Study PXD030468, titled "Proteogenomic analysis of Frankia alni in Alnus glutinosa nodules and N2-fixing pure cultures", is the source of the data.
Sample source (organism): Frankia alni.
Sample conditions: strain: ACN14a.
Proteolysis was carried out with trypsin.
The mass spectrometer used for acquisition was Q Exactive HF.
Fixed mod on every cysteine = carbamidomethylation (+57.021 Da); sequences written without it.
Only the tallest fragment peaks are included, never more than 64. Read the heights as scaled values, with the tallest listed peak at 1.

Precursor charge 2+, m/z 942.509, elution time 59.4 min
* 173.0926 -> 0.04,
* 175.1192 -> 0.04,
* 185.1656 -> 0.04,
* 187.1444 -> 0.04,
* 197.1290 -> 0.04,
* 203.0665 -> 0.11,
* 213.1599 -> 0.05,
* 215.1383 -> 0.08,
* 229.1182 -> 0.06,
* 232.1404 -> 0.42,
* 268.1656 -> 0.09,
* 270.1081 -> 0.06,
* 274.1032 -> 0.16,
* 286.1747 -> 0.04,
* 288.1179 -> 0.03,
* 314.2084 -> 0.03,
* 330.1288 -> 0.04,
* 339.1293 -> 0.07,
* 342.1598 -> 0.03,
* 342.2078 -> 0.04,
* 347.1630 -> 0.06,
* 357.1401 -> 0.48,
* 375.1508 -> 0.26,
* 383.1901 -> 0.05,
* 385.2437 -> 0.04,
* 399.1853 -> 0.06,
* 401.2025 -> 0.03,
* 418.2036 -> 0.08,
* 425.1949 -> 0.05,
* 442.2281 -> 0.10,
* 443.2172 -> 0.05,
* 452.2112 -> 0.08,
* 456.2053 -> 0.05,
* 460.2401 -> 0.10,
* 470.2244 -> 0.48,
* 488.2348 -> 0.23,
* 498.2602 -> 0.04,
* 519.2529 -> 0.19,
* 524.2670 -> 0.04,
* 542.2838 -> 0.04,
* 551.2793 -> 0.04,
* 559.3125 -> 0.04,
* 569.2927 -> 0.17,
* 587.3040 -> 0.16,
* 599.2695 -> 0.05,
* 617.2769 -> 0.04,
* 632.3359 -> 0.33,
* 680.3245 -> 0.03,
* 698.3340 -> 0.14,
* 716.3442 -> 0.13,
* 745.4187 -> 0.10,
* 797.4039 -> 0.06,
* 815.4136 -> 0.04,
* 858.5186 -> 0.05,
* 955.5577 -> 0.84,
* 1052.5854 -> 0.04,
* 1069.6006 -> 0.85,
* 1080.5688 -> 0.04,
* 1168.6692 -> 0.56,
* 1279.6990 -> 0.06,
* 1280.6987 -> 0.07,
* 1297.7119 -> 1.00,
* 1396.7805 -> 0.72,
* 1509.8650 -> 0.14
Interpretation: SDATLVEVNPLILTADGR
ID confidence: 99%
Other contenders: -
Calculated monoisotopic mass: 1883.0000 Da
Share of listed intensity explained: 90%
Bonds covered: 14 of 17
Source protein: Succinate--CoA ligase [ADP-forming] subunit beta (sucC, Q0RRK0)
Taxon: Frankia alni
Precursor neutral mass: 1883.003 Da
Residues whose order the peaks leave open: S1-D2, P10-L11, A15-D16
Annotation:
m/z 173.0926: int AT
m/z 175.1192: y1
m/z 185.1656: int LV-28
m/z 187.1444: int TL-28
m/z 197.1290: int TL-18
m/z 203.0665: b2
m/z 213.1599: int LV
m/z 215.1383: int TL
m/z 229.1182: int VE
m/z 232.1404: y2
m/z 268.1656: int ATL-18
m/z 270.1081: int DAT-18
m/z 274.1032: b3
m/z 286.1747: int ATL
m/z 288.1179: int DAT
m/z 314.2084: int TLV
m/z 357.1401: b4-18
m/z 375.1508: b4
m/z 385.2437: int ATLV
m/z 401.2025: int DATL
m/z 418.2036: y4
m/z 442.2281: int VEVN
m/z 460.2401: a5
m/z 470.2244: b5-18
m/z 488.2348: b5
m/z 519.2529: y5
m/z 559.3125: a6
m/z 569.2927: b6-18
m/z 587.3040: b6
m/z 632.3359: y6
m/z 698.3340: b7-18
m/z 716.3442: b7
m/z 745.4187: y7
m/z 797.4039: b8-18
m/z 815.4136: b8
m/z 955.5577: y9
m/z 1069.6006: y10
m/z 1168.6692: y11
m/z 1279.6990: y12-18
m/z 1280.6987: y12-18 iso1
m/z 1297.7119: y12
m/z 1396.7805: y13
m/z 1509.8650: y14